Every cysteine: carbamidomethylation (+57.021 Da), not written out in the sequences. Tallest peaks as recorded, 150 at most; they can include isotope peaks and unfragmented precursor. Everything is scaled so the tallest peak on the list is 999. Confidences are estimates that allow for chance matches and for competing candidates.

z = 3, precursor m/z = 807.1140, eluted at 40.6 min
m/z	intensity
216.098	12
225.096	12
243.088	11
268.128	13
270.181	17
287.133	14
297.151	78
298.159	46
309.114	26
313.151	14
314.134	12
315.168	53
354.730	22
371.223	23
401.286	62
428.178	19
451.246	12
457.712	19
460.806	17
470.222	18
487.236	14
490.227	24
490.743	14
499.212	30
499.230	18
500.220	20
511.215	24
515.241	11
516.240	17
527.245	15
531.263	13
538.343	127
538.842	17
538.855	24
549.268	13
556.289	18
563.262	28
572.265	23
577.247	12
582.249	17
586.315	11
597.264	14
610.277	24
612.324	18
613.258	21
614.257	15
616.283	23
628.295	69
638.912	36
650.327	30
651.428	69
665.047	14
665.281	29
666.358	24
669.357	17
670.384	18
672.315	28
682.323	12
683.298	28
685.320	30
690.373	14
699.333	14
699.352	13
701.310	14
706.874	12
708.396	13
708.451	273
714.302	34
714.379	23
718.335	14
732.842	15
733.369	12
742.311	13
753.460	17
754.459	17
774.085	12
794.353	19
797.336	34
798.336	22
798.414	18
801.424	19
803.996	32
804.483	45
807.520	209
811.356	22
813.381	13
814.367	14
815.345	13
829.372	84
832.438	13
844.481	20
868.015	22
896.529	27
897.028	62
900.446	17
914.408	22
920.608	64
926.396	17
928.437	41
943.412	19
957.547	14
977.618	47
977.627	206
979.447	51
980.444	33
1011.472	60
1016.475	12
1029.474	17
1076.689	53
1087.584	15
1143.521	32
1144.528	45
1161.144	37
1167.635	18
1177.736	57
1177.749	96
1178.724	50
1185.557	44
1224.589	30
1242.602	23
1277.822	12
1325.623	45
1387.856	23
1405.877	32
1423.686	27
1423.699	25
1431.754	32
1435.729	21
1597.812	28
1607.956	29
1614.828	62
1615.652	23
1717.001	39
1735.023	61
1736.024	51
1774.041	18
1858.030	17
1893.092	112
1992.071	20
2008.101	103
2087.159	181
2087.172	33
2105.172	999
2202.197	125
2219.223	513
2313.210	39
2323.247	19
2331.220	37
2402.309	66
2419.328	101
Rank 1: VTNPDTGQTTQVTVGLVGLHIIR [0.99]
Chemical formula: C105H179N31O34 | Precursor mass error: -1.2 ppm | Matched intensity: 61% | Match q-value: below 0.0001 | From protein: Cytochrome c family protein (CCNA_00593, A0A0H3C5U3) | Taxon: Caulobacter vibrioides | Precursor neutral mass: 2418.320 Da
Peak labels: y3 +IIR at 401.286 | y4 +H at 538.343 | y5 +L at 651.428 | y6 +G at 708.451 | y6++ at 354.730 | y8 +LV at 920.608 | y8++ at 460.806 | y9 +G at 977.627 | y10 +V at 1076.689 | y10++ at 538.855 | y11 +T at 1177.736 | y12++ +V at 638.912 | y14++ +TQ at 753.460 | y15++ +T at 803.996 | y16 +Q at 1735.023 | y16++ at 868.015 | y17++ +G at 896.529 | y18 +T at 1893.092 | y19 +D at 2008.101 | y20 +P at 2105.172 | y21 +N at 2219.223 | b3 +VTN at 315.168 | b5 +PD at 527.245 | b6 +T at 628.295 | b7 +G at 685.320 | b8 +Q at 813.381 | b9 +T at 914.408 | b11 +TQ at 1143.521 | b12 +V at 1242.602 | y13-NH3 at 1387.856 | y16-H2O at 1717.001 | y17-H2O at 1774.041 | y20-H2O at 2087.159 | y21-NH3 at 2202.197 | b3-H2O at 297.151 | b6-H2O at 610.277 | b12-H2O at 1224.589 | b13-H2O at 1325.623 | prec-NH3+++ at 801.424 | prec at 2419.328 | TN internal at 216.098 | VGL internal at 270.181 | TGQ internal at 287.133 | TNP internal at 313.151 | PDT internal at 314.134 | TNPD internal at 428.178 | PDTGQ internal at 499.212 | PDTGQ internal M+1 at 500.220 | b11 M+1 at 1144.528 | y16 M+1 at 1736.024

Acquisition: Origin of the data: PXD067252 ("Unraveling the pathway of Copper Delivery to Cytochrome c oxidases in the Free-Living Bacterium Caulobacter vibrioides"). The sample comes from Caulobacter vibrioides NA1000. Experimental condition: strain: NA1000; material: whole cells. Peptides were generated by digestion with trypsin. Acquisition instrument: timsTOF Pro.